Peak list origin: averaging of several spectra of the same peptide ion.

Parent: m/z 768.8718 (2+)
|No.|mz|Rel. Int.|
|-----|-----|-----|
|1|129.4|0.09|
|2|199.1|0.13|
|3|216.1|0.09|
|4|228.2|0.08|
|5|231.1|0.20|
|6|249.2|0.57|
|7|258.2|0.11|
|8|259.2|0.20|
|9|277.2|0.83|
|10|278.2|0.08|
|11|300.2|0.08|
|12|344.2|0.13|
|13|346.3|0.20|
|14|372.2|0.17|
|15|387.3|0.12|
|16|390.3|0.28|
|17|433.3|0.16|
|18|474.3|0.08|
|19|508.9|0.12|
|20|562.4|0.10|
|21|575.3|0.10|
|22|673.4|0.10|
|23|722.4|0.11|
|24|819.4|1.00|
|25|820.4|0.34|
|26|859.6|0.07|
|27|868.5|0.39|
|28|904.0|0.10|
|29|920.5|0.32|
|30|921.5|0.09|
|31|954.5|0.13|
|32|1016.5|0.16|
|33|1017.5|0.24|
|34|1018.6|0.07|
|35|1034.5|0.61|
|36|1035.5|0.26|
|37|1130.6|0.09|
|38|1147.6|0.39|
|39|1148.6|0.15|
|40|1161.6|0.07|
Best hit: EFIINTPC[+57.0215]ESAQK
Reliability: almost certain
Modified residues: carbamidomethylation on C8; Chemical formula: C66H105N17O23S; Calculated monoisotopic mass: 1535.7290 Da; Intensity explained: 76%; Cleavages seen: 9 of 12; Order not fixed by the main ion series: E1-F2, A11-K13
Peak assignments:
| m/z | ion |
|---|---|
| 249.2 | a2 |
| 258.2 | y2-17 |
| 259.2 | b2-18 |
| 277.2 | b2 |
| 346.3 | y3 |
| 372.2 | b3-18 |
| 390.3 | b3 |
| 433.3 | y4 |
| 508.9 | y9-18^2 |
| 562.4 | y5 |
| 722.4 | y6 |
| 819.4 | y7 |
| 820.4 | y7 isotope |
| 920.5 | y8 |
| 921.5 | y8 isotope |
| 1016.5 | y9-18 |
| 1017.5 | y9-17 |
| 1018.6 | y9-17 isotope |
| 1034.5 | y9 |
| 1035.5 | y9 isotope |
| 1130.6 | y10-17 |
| 1147.6 | y10 |
| 1148.6 | y10 isotope |

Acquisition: Sample from Zea mays. Tandem mass spectra were obtained by HCD. Low-resolution MS/MS; allow 0.5 m/z on fragment masses.